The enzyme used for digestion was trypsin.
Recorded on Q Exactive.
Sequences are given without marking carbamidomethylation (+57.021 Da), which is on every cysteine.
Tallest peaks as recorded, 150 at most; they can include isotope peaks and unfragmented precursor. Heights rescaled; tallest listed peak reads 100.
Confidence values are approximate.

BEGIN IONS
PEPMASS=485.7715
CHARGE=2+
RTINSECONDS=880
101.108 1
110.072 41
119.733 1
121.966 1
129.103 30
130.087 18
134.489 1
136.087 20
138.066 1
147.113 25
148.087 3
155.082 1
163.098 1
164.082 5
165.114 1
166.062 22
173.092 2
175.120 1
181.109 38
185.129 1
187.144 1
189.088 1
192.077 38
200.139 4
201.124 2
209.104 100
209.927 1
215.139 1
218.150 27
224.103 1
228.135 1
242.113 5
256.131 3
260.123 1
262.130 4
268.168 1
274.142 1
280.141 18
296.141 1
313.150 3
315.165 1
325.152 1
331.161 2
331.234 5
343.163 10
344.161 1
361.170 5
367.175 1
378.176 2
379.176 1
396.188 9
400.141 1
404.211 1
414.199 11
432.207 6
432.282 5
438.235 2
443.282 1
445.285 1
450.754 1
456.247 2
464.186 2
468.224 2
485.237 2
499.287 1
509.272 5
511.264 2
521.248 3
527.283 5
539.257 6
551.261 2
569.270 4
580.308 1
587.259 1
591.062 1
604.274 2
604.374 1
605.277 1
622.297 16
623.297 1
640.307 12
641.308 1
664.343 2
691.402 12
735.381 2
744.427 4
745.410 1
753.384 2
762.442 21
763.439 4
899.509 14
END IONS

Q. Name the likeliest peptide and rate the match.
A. AHASTATIAK
P(correct): 99%

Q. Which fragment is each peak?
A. immonium K (101.108), immonium H (110.072), y1-H2O (129.103), y1-NH3 (130.087), y1 (147.113), internal-TA-H2O (155.082), internal-TA (173.092), a2 (181.109), internal-IA (185.129), internal-TI-CO (187.144), internal-ST (189.088), y2-H2O (200.139), y2-NH3 (201.124), b2 (209.104), internal-TI (215.139), y2 (218.150), internal-AST-H2O (242.113), internal-TAT-H2O (256.131), internal-AST (260.123), b3-H2O (262.130), internal-TAT (274.142), b3 (280.141), internal-ASTA (331.161), y3 (331.234), internal-STAT (361.170), b4 (367.175), y4 (432.282), b5 (468.224), a6 (511.264), b6-H2O (521.248), b6 (539.257), y6 (604.374), b7-H2O (622.297), b7-H2O iso1 (623.297), b7 (640.307), b7 iso1 (641.308), y7 (691.402), b8-H2O (735.381), y8-H2O (744.427), y8-NH3 (745.410), b8 (753.384), y8 (762.442), y8 iso1 (763.439), y9 (899.509)

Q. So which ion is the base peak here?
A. The ion observed at m/z 209.104 is b2. It represents the first 2 residues (AH), charge 1+.